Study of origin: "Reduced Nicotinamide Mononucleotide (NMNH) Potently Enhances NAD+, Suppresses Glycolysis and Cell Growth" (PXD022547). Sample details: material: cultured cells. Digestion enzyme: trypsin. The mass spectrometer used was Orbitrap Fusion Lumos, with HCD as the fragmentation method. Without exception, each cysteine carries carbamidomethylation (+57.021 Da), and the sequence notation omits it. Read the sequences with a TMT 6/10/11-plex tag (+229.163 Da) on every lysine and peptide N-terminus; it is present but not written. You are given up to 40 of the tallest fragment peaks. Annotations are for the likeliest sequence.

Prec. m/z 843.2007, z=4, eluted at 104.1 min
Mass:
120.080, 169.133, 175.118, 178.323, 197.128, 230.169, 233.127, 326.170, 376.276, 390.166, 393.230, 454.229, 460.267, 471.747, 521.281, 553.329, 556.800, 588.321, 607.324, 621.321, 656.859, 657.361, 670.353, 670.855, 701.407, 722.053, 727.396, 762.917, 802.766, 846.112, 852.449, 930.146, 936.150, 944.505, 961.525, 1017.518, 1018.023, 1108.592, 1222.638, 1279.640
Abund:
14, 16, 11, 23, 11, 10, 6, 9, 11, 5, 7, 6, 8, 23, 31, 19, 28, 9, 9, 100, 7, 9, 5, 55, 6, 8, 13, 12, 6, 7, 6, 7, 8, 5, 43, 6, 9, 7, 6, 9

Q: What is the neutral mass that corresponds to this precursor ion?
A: The value is 3368.774 Da, the product of (m/z − 1.00728) and 4.

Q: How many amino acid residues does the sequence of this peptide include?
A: It contains 27 residues.

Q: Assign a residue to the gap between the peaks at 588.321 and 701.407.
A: A gap of 113.086 fits leucine or isoleucine (L/I), residue mass 113.084.

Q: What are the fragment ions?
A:
m/z 120.080: F immonium
m/z 169.133: PV-28 internal
m/z 175.118: y1
m/z 197.128: PV internal
m/z 230.169: whole tag
m/z 326.170: PVE internal
m/z 390.166: PYE internal
m/z 454.229: PVEQ internal
m/z 460.267: y3
m/z 471.747: b6^2
m/z 521.281: b7^2
m/z 553.329: b3
m/z 556.800: b8^2
m/z 588.321: y4
m/z 621.321: b9^2
m/z 670.855: b10^2
m/z 701.407: y5
m/z 727.396: b11^2
m/z 762.917: b12^2
m/z 944.505: y7-17
m/z 961.525: y7
m/z 1108.592: y8
m/z 1222.638: y9

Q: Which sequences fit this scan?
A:
1. SVHPYEVAEVIALPVEQGNFPYLQWVR [99%]

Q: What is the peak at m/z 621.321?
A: The peak at m/z 621.321 is the ion b9^2, which here means the first 9 residues (SVHPYEVAE), charge 2+.

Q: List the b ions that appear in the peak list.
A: b3, b6, b7, b8, b9, b10, b11 and b12.

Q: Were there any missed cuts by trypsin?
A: No, none.

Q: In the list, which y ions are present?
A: y1, y3, y4, y5, y7, y8 and y9.